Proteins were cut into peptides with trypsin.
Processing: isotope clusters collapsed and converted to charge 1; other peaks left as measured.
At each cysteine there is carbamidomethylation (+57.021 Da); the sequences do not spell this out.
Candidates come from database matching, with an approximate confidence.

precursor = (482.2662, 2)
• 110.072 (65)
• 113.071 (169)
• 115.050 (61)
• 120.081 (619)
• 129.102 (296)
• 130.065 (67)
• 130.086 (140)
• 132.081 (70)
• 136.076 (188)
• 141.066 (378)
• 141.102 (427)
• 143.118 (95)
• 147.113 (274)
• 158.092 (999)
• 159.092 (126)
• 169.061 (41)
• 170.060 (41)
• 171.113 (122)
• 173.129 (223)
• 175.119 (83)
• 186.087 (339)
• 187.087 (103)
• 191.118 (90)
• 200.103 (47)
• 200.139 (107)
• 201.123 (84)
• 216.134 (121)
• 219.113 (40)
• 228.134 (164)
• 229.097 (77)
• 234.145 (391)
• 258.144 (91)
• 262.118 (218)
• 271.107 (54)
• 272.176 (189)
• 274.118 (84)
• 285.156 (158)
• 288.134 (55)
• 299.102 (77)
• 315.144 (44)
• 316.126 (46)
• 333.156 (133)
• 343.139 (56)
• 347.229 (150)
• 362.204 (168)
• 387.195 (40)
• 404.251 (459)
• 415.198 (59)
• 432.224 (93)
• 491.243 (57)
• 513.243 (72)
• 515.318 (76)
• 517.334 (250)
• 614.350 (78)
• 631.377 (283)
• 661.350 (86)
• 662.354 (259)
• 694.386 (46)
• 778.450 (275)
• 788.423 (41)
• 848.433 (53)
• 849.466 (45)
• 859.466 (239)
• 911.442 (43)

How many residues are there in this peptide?
Peptide length = 9 residues.

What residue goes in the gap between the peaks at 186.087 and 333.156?
Spacing 147.069 -> phenylalanine (F), residue mass 147.068.

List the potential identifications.
NAFNIGLSK
How sure: secure, 99%

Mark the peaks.
m/z 120.081: imm F
m/z 129.102: y1-18
m/z 130.086: y1-17
m/z 143.118: internal IG-28
m/z 147.113: y1
m/z 158.092: a2
m/z 169.061: b2-17
m/z 171.113: internal IG
m/z 173.129: internal LS-28
m/z 186.087: b2
m/z 191.118: internal AF-28
m/z 200.139: internal NI-28
m/z 201.123: internal LS
m/z 216.134: y2-18
m/z 219.113: internal AF
m/z 228.134: internal NI
m/z 234.145: y2
m/z 258.144: internal GLS
m/z 262.118: internal FN
m/z 285.156: internal NIG
m/z 315.144: b3-18
m/z 316.126: b3-17
m/z 333.156: b3
m/z 347.229: y3
m/z 404.251: y4
m/z 432.224: internal FNIG
m/z 517.334: y5
m/z 614.350: y6-17
m/z 631.377: y6
m/z 778.450: y7

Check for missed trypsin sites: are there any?
No site was missed.

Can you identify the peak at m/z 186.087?
That peak, m/z 186.087, is b2: the first 2 residues (NA), charge 1+.

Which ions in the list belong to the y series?
y1, y2, y3, y4, y5, y6 and y7.